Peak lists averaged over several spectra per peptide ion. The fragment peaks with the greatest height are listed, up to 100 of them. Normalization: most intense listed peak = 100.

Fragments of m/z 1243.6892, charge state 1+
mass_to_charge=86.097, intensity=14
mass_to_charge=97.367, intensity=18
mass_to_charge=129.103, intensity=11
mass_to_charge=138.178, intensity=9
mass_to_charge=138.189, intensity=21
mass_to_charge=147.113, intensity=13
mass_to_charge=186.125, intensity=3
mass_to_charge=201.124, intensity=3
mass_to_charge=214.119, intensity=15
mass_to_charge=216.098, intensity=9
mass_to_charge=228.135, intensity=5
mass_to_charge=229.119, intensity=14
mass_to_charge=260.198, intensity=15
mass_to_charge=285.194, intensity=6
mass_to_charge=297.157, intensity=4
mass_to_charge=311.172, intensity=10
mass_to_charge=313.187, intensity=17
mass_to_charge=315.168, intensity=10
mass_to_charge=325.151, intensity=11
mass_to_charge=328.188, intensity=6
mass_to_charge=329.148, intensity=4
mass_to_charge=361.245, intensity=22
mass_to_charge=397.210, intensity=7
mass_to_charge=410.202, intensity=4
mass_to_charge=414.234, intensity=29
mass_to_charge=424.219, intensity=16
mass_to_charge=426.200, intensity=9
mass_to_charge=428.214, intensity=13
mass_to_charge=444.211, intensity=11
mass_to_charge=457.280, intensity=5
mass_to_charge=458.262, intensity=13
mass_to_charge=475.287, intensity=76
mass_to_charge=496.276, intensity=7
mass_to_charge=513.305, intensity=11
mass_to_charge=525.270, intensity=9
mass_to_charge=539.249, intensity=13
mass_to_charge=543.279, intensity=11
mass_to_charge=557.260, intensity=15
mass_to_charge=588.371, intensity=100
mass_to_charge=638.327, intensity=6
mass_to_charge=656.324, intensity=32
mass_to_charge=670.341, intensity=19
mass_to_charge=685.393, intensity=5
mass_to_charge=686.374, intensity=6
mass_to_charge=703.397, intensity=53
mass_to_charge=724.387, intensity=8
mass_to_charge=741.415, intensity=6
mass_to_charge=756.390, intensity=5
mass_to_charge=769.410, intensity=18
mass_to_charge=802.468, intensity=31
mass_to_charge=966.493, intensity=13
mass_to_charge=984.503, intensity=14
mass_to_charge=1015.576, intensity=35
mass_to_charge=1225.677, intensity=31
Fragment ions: 86.097 immonium L/I | 129.103 y1-H2O | 147.113 y1 | 201.124 a2 | 214.119 internal GGV | 216.098 internal NT | 228.135 internal LN | 229.119 b2 | 260.198 y2 | 313.187 internal GGVV | 328.188 internal VDL | 361.245 y3 | 444.211 internal DLNT | 457.280 y4-H2O | 475.287 y4 | 588.371 y5 | 656.324 b7 | 685.393 y6-H2O | 686.374 y6-NH3 | 703.397 y6 | 741.415 a8 | 769.410 b8 | 802.468 y7 | 966.493 b10-H2O | 984.503 b10 | 1015.576 y10 | 1225.677 parent-H2O
Plausible peptides: {"VEGGVVDLNTLK": "very high"}
Mods: none
Molecular formula: C54H94N14O19
Monoisotopic mass: 1242.6820 Da
Taxon: Escherichia coli
Order taken from the database: V1-E2, G3-V5

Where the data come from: The sample was taken from Escherichia coli. The spectra were recorded with HCD fragmentation.